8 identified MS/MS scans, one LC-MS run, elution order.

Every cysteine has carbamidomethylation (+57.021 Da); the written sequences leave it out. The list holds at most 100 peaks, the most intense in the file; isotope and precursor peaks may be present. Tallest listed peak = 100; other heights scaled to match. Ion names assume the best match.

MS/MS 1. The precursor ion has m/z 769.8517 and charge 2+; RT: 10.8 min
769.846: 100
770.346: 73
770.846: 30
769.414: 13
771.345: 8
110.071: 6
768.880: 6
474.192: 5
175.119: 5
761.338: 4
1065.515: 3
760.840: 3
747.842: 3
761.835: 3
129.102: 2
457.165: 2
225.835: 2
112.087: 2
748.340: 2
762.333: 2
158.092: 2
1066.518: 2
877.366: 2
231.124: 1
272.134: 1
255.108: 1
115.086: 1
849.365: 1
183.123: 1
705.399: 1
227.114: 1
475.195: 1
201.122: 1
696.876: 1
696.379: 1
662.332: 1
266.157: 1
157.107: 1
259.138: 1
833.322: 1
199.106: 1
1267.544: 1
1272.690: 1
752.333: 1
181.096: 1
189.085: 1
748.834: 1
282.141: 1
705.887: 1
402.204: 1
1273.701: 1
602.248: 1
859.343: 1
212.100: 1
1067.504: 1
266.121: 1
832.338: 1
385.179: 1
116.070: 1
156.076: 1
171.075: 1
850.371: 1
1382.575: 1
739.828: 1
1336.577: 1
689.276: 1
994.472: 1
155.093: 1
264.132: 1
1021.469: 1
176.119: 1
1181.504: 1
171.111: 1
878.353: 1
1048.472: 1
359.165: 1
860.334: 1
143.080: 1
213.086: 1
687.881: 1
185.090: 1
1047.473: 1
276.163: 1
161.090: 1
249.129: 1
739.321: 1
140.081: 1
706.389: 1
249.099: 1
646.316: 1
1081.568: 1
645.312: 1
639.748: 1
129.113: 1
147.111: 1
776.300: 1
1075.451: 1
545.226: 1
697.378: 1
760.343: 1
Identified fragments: y1 = 175.119, y2 = 276.163, y6 = 662.332, y10 = 994.472, y11 = 1065.515, y13 = 1267.544, y14 = 1382.575, b2 = 272.134, b3 = 359.165, b4 = 474.192, b5 = 545.226, b6 = 602.248, b7 = 689.276, b8 = 776.300, b9 = 877.366, b11 = 1075.451, y1-18 = 157.107, y1-17 = 158.092, y2-17 = 259.138, y6-17 = 645.312, y11-17 = 1048.472, b2-17 = 255.108, b4-17 = 457.165, b9-18 = 859.343, b9-17 = 860.334, a1 = 129.113, a9 = 849.365, parent-18^2 = 760.840, parent-17^2 = 761.338, parent^2 = 769.846, immonium R-17 = 112.087, b4 iso1 = 475.195, parent-17^2 iso1 = 761.835, parent-17^2 iso2 = 762.333, parent^2 iso1 = 770.346, parent^2 iso2 = 770.846, parent^2 iso3 = 771.345, a9 iso1 = 850.371, y11 iso1 = 1066.518
Possible identities:
  RDSDAGSSTPTTSTR, probability 0.99
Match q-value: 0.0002
Species: Homo sapiens

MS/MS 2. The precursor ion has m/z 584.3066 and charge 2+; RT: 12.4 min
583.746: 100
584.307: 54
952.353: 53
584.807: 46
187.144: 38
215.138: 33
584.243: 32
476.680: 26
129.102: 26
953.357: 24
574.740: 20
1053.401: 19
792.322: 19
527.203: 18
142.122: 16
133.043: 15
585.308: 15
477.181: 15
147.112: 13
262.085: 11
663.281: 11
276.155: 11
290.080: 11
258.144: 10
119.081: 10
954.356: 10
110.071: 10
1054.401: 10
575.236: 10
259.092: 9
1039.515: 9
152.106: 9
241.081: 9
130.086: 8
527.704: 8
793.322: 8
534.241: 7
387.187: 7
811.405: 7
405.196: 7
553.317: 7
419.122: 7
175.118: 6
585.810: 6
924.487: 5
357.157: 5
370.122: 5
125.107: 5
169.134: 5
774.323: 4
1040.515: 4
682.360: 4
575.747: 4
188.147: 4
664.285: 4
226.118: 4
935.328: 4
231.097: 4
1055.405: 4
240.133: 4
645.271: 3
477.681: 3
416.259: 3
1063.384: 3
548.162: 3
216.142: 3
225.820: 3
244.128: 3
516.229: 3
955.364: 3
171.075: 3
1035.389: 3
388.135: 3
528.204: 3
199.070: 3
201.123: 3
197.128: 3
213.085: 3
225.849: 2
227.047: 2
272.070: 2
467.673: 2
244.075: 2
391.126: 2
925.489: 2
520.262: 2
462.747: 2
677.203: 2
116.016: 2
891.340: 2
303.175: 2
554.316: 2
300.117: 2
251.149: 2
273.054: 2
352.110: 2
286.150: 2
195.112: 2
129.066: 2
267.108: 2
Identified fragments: y1 = 175.118, y2 = 303.175, y3 = 416.259, y4 = 553.317, y5 = 682.360, y6 = 811.405, y7 = 924.487, y7^2 = 462.747, y8 = 1039.515, y8^2 = 520.262, b2 = 244.128, y2-17 = 286.150, b2-18 = 226.118, parent^2 = 584.307, immonium H = 110.071, y4 iso1 = 554.316, parent^2 iso1 = 584.807, parent^2 iso2 = 585.308, parent^2 iso3 = 585.810, y7 iso1 = 925.489, y8 iso1 = 1040.515
Possible identities:
  KDIEEHLQR, probability 0.90
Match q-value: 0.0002
Species: Homo sapiens
Further peaks fit a co-eluting peptide: LTCEEEEEK/2 at m/z 583.74, with y1 = 147.112, b2 = 215.138, y2 = 276.155, y3 = 405.196, y4 = 534.241, y5 = 663.281, y6 = 792.322, b7 = 891.340, y7 = 952.353, y8 = 1053.401

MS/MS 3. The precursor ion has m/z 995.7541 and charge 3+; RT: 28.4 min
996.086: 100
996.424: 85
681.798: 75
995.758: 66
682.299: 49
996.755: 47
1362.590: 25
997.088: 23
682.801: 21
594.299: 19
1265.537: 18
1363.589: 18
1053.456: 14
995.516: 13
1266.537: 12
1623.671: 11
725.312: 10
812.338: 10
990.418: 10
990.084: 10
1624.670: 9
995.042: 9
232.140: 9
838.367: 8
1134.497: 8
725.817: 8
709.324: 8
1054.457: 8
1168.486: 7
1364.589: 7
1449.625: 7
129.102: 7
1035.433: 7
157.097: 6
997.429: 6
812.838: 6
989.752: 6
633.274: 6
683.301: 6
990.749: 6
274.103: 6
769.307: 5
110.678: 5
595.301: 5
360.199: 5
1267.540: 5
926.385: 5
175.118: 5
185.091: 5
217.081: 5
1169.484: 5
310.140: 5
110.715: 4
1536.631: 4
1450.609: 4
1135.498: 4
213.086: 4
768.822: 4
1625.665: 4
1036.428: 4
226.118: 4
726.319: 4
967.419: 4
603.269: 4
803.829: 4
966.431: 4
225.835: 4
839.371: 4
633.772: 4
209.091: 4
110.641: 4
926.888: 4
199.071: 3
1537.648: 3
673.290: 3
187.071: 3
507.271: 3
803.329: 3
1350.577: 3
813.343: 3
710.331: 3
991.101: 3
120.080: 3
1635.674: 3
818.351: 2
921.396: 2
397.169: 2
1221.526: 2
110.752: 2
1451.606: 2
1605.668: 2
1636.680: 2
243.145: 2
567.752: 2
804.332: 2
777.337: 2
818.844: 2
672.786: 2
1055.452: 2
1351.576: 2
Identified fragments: y1 = 175.118, y2 = 232.140, y3 = 360.199, y4 = 507.271, y5 = 594.299, y6 = 709.324, y7 = 838.367, y8 = 966.431, y9 = 1053.456, y10 = 1168.486, y11 = 1265.537, y11^2 = 633.274, y12 = 1362.590, y12^2 = 681.798, y13 = 1449.625, y13^2 = 725.312, y15 = 1635.674, y15^2 = 818.351, y17^2 = 926.385, b2 = 243.145, b6 = 603.269, b8 = 777.337, b10 = 921.396, b11 = 1035.433, b12 = 1134.497, b12^2 = 567.752, b13 = 1221.526, b14 = 1350.577, b16 = 1536.631, b16^2 = 768.822, b17 = 1623.671, b17^2 = 812.338, y12-18^2 = 672.786, b2-17 = 226.118, b17-18 = 1605.668, b17-18^2 = 803.329, b17-17^2 = 803.829, parent-18^3 = 989.752, parent^3 = 995.758, SP-28 internal = 157.097, SP internal = 185.091, EG internal = 187.071, SE-18 internal = 199.071, PD internal = 213.086, SE internal = 217.081, SEG internal = 274.103, PPD internal = 310.140, SPPD internal = 397.169, immonium F = 120.080, y5 iso1 = 595.301, y11^2 iso1 = 633.772, y12-18^2 iso1 = 673.290, y12^2 iso1 = 682.299, y12^2 iso2 = 682.801, y12^2 iso3 = 683.301, y6 iso1 = 710.331, y13^2 iso1 = 725.817, y13^2 iso2 = 726.319, b17-17^2 iso1 = 804.332, b17^2 iso1 = 812.838, b17^2 iso2 = 813.343, y7 iso1 = 839.371, y17^2 iso1 = 926.888, parent-18^3 iso1 = 990.084, parent-18^3 iso2 = 990.418, parent-18^3 iso3 = 990.749, parent^3 iso1 = 996.086, parent^3 iso2 = 996.424, parent^3 iso3 = 996.755, b11 iso1 = 1036.428, y9 iso1 = 1054.457, y9 iso2 = 1055.452, b12 iso1 = 1135.498, y10 iso1 = 1169.484, y11 iso1 = 1266.537, y11 iso2 = 1267.540, b14 iso1 = 1351.576, y12 iso1 = 1363.589, y12 iso2 = 1364.589, b17 iso1 = 1624.670, b17 iso2 = 1625.665, y15 iso1 = 1636.680
Possible identities:
  NKGTSDSSSGNVSEGESPPDSQEDSFQGR, probability 0.98
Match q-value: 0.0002
Species: Homo sapiens

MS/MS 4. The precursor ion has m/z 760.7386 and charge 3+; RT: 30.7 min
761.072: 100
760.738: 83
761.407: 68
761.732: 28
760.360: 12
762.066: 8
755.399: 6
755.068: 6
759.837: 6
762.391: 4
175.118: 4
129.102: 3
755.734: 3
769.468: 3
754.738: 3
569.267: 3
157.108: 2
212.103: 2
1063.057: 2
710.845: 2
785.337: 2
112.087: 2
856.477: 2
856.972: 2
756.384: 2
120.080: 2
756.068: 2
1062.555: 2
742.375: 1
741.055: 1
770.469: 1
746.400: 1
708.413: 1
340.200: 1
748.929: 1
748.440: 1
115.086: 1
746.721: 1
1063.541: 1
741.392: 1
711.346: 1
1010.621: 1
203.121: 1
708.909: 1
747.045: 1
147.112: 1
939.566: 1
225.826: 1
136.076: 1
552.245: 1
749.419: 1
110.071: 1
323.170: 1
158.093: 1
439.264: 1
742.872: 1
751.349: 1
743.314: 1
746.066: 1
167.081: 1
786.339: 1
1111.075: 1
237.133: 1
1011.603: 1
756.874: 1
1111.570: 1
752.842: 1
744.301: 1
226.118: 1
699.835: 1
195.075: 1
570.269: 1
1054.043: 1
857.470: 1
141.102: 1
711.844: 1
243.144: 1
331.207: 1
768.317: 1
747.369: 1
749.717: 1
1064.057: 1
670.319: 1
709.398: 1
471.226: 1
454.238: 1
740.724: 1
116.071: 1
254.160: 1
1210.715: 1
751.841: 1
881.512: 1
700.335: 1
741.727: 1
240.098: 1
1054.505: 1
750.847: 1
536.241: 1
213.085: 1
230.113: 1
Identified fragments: y1 = 175.118, y3 = 331.207, y7 = 769.468, y9 = 939.566, y10 = 1010.621, y12 = 1210.715, y14^2 = 748.440, y16^2 = 856.477, y20^2 = 1062.555, b2 = 254.160, b4 = 454.238, b5 = 569.267, b6 = 670.319, b7 = 785.337, b8^2 = 471.226, b13^2 = 699.835, b14^2 = 756.384, y1-18 = 157.108, y1-17 = 158.093, y20-17^2 = 1054.043, b2-17 = 237.133, b5-17 = 552.245, b7-17 = 768.317, b14-18^2 = 747.369, parent-18^3 = 754.738, parent-17^3 = 755.068, parent^3 = 760.738, PN internal = 212.103, NK internal = 243.144, PNK internal = 340.200, PNKV internal = 439.264, immonium R-17 = 112.087, b5 iso1 = 570.269, b13^2 iso1 = 700.335, parent-17^3 iso1 = 755.399, parent-17^3 iso2 = 755.734, parent-17^3 iso3 = 756.068, parent^3 iso1 = 761.072, parent^3 iso2 = 761.407, y7 iso1 = 770.469, b7 iso1 = 786.339, y16^2 iso1 = 856.972, y16^2 iso2 = 857.470, y20^2 iso1 = 1063.057
Possible identities:
  RPAEDTDRETVAGIPNKVGVR, probability 0.99
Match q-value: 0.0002
Species: Homo sapiens

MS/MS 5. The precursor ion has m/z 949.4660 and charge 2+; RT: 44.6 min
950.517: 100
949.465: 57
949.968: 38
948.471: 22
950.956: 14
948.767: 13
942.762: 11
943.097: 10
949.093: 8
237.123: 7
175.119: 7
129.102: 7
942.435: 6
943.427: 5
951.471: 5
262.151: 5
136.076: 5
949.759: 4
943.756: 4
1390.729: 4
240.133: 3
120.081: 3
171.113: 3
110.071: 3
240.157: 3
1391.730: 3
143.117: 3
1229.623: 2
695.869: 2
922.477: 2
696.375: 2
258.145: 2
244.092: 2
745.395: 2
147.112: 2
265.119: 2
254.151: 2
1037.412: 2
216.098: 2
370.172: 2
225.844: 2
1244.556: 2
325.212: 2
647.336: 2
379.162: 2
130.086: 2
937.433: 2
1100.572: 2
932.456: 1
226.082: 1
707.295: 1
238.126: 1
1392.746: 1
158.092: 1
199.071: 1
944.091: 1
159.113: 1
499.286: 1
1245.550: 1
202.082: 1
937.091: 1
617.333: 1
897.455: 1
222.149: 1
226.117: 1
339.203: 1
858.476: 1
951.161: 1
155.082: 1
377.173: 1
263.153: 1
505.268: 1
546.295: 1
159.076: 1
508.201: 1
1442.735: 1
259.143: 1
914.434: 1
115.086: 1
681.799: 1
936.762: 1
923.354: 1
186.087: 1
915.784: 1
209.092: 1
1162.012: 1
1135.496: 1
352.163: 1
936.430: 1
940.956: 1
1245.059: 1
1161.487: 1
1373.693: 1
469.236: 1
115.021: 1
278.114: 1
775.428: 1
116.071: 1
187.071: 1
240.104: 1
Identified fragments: y1 = 147.112, y6 = 647.336, y7 = 775.428, y13 = 1390.729, y13^2 = 695.869, b2 = 265.119, b3 = 379.162, b4 = 508.201, y1-18 = 129.102, y1-17 = 130.086, y13-17 = 1373.693, a2 = 237.123, parent-17^2 = 940.956, parent^2 = 949.465, immonium F = 120.081, immonium Y = 136.076, a2 iso1 = 238.126, y13^2 iso1 = 696.375, parent^2 iso1 = 949.968, y13 iso1 = 1391.730
Possible identities:
  TYNEPGSQVFKDANSIK, probability 0.99
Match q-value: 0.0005
Species: Homo sapiens

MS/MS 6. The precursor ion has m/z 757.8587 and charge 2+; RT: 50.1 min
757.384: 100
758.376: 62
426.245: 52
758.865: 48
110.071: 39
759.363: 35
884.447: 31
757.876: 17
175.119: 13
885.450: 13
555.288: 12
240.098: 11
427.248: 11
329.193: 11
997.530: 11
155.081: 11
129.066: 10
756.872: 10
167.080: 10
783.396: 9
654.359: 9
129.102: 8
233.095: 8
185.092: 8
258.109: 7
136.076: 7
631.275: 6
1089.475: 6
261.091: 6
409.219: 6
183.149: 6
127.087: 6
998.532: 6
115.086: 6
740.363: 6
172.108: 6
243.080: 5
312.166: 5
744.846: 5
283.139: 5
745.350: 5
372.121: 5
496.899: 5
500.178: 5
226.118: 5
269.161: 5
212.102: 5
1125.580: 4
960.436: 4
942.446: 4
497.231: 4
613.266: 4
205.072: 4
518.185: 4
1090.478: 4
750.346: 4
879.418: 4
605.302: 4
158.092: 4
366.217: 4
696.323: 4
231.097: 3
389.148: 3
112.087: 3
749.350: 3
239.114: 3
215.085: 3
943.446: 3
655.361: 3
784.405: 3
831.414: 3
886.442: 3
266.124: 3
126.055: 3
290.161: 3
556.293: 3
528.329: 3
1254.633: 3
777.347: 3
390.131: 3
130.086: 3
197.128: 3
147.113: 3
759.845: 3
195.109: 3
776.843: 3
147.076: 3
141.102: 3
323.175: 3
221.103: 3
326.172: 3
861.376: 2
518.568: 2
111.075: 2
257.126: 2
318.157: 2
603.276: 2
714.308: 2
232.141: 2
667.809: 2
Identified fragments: y1 = 175.119, y2 = 232.141, y3 = 329.193, y4 = 426.245, y5 = 555.288, y6 = 654.359, y7 = 783.396, y8 = 884.447, y9 = 997.530, y10 = 1125.580, y11 = 1254.633, b2 = 261.091, b3 = 390.131, b5 = 631.275, b8 = 960.436, b9 = 1089.475, y1-17 = 158.092, y3-17 = 312.166, y4-17 = 409.219, b2-18 = 243.080, b3-18 = 372.121, b4-18 = 500.178, b5-18 = 613.266, b6-18 = 714.308, a2 = 233.095, a5 = 603.276, parent-17^2 = 749.350, PG-28 internal = 127.087, PG internal = 155.081, TE internal = 231.097, EQ-18 internal = 240.098, EQ internal = 258.109, VEP internal = 326.172, MEQ internal = 389.148, immonium R-17 = 112.087, y4 iso1 = 427.248, y5 iso1 = 556.293, y6 iso1 = 655.361, y7 iso1 = 784.405, y8 iso1 = 885.450, y9 iso1 = 998.532, b9 iso1 = 1090.478
Possible identities:
  EMEQITEVEPPGR, probability 0.99
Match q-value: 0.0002
Species: Homo sapiens

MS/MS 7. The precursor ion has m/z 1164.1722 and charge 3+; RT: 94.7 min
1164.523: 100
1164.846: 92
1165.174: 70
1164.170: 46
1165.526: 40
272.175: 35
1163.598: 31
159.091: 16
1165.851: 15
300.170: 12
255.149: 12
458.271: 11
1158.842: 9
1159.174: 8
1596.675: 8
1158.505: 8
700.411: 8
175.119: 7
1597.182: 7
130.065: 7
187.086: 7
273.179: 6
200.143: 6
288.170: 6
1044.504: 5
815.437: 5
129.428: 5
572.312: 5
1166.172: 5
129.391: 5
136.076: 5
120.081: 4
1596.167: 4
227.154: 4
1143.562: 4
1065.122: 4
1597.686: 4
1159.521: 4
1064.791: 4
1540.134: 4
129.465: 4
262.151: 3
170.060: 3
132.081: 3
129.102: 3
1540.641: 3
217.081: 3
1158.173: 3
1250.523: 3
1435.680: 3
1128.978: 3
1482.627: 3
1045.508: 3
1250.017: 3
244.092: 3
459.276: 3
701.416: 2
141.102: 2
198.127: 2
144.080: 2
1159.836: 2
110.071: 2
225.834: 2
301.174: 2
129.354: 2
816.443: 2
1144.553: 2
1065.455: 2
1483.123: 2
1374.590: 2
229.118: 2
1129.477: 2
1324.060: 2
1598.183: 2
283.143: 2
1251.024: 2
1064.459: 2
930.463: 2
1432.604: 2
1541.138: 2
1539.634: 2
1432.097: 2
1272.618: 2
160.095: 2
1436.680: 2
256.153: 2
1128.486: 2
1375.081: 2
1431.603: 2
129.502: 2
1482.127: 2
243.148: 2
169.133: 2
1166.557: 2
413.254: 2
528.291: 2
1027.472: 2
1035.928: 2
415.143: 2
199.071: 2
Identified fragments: y1 = 175.119, y2 = 262.151, y4 = 458.271, y5 = 572.312, y6 = 700.411, y7 = 815.437, y8 = 930.463, y9 = 1044.504, y10 = 1143.562, y11 = 1272.618, y12 = 1435.680, y18^2 = 1128.486, y20^2 = 1250.017, y23^2 = 1431.603, y24^2 = 1482.127, y25^2 = 1539.634, y26^2 = 1596.167, b2 = 300.170, b3 = 413.254, y9-17 = 1027.472, a2 = 272.175, parent-18^3 = 1158.173, parent-17^3 = 1158.505, parent^3 = 1164.170, DT-18 internal = 199.071, DT internal = 217.081, LD internal = 229.118, NE internal = 244.092, immonium F = 120.081, immonium Y = 136.076, immonium W = 159.091, immonium W iso1 = 160.095, a2 iso1 = 273.179, b2 iso1 = 301.174, y4 iso1 = 459.276, y6 iso1 = 701.416, y7 iso1 = 816.443, y9 iso1 = 1045.508, y18^2 iso1 = 1128.978, y18^2 iso2 = 1129.477, parent-17^3 iso1 = 1158.842, parent-17^3 iso2 = 1159.174, y20^2 iso1 = 1250.523, y20^2 iso2 = 1251.024, y23^2 iso1 = 1432.097, y23^2 iso2 = 1432.604, y12 iso1 = 1436.680, y24^2 iso1 = 1482.627, y24^2 iso2 = 1483.123, y25^2 iso1 = 1540.134, y25^2 iso2 = 1540.641, y25^2 iso3 = 1541.138, y26^2 iso1 = 1596.675, y26^2 iso2 = 1597.182, y26^2 iso3 = 1597.686
Possible identities:
  WILDTDTFNEWM[Oxidation]NEEDYEVNDDKNPVSR, probability 0.99
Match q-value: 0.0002
Species: Homo sapiens

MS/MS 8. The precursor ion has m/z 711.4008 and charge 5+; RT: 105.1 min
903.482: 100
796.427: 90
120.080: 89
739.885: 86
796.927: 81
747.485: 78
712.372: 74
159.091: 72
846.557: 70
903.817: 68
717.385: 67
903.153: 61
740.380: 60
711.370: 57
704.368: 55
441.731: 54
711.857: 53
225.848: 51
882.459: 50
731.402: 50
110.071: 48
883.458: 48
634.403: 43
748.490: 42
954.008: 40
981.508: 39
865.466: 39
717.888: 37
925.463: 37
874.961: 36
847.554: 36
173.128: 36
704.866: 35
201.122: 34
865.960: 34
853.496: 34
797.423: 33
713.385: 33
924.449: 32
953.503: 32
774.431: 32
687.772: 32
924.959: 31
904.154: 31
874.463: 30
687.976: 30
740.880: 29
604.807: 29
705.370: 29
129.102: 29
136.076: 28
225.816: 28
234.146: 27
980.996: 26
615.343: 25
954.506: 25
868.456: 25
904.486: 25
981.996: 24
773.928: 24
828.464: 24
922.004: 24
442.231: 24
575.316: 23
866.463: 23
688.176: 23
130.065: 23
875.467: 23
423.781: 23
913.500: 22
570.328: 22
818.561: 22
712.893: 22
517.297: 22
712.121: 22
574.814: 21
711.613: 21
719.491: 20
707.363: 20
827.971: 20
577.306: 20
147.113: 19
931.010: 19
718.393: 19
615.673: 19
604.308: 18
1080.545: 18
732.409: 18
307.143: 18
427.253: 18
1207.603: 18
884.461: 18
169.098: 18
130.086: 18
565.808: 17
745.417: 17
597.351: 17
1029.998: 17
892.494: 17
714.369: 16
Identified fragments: y7 = 731.402, y8 = 868.456, y11^2 = 597.351, y15^2 = 827.971, y24^3 = 903.153, b6 = 634.403, b7 = 747.485, b8 = 846.557, b8^2 = 423.781, y7-18 = 713.385, y7-17 = 714.369, a7 = 719.491, a8 = 818.561, immonium H = 110.071, immonium F = 120.080, y7 iso1 = 732.409, b7 iso1 = 748.490, b8 iso1 = 847.554, y24^3 iso1 = 903.482, y24^3 iso2 = 903.817, y24^3 iso3 = 904.154
Possible identities:
  RPIVPALVPESLQEQIQSNFIIVIHPGSTTLR, probability 0.90
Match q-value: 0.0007
Species: Homo sapiens

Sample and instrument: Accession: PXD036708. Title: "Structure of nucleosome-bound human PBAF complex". The sample derives from Homo sapiens. Structural study of the recombinant 13-subunit human PBAF chromatin remodeling complex bound to an in vitro acetylated nucleosome in the ADP-BeF3 state. Cross-linking mass spectrometry of the PBAF-nucleosome complex supported cryo-EM model building; the three runs are repeat injections of one cross-linked sample. Conditions of this sample: strain: Expi293F; material: purified recombinant PBAF complex bound to acetylated nucleosome; treatment: DSS cross-linking with ADP-BeF3. The peptides come from proteins digested with trypsin. Spectra from Q Exactive, fragmentation method HCD.